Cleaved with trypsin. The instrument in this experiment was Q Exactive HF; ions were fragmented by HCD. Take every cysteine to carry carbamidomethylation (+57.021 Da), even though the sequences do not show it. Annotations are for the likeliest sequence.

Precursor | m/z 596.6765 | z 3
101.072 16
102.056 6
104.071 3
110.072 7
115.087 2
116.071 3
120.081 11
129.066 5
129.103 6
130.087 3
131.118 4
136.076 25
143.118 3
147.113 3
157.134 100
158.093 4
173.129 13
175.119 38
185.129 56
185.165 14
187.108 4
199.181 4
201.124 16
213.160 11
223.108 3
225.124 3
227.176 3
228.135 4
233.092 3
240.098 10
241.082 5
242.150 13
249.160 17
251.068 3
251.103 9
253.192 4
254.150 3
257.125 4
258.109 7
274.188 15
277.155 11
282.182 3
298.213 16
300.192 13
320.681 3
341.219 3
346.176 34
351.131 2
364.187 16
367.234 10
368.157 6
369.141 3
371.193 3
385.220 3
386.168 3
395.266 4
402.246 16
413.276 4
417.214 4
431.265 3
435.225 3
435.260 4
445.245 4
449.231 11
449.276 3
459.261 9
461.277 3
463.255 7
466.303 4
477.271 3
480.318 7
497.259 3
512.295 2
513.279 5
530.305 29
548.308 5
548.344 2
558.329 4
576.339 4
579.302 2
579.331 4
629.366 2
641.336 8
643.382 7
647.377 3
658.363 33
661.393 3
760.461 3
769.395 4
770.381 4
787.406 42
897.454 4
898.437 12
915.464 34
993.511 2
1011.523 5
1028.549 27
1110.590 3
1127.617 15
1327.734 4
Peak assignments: 175.119 = y1 +R, 274.188 = y2 +V, 402.246 = y3 +Q, 530.305 = y4 +Q, 658.363 = y5 +Q, 787.406 = y6 +E, 915.464 = y7 +Q, 1028.549 = y8 +L, 1127.617 = y9 +V, 1327.734 = y11 +SI, 185.129 = b2 +AI, 298.213 = b3 +I, 461.277 = b4 +Y, 548.308 = b5 +S, 661.393 = b6 +I, 760.461 = b7 +V, 158.093 = y1-17, 385.220 = y3-17, 512.295 = y4-18, 513.279 = y4-17, 641.336 = y5-17, 769.395 = y6-18, 770.381 = y6-17, 897.454 = y7-18, 898.437 = y7-17, 449.231 = y7-18^2, 1011.523 = y8-17, 1110.590 = y9-17, 643.382 = b6-18, 157.134 = a2, 173.129 = internal SI-28, 185.165 = internal IV-28, 199.181 = internal II-28, 201.124 = internal SI, 213.160 = internal IV, 223.108 = internal YS-28, 227.176 = internal II, 228.135 = internal QV, 233.092 = internal YS-18, 240.098 = internal QE-18, 242.150 = internal LQ, 249.160 = internal IY-28, 251.103 = internal YS, 257.125 = internal QQ, 258.109 = internal QE, 277.155 = internal IY, 282.182 = internal SIV-18, 300.192 = internal SIV, 341.219 = internal VLQ, 346.176 = internal IYS-18, 364.187 = internal IYS, 368.157 = internal QEQ-18, 371.193 = internal LQE, 386.168 = internal QEQ, 413.276 = internal SIVL, 463.255 = internal YSIV, 477.271 = internal IIYS, 101.072 = imm(Q), 102.056 = imm(E), 136.076 = imm(Y)
Hits:
1. AIIYSIVLQEQQQVR | 99%
Theoretical neutral mass: 1786.9941 Da
Error: +7.6 ppm
Bonds covered: 13 of 14
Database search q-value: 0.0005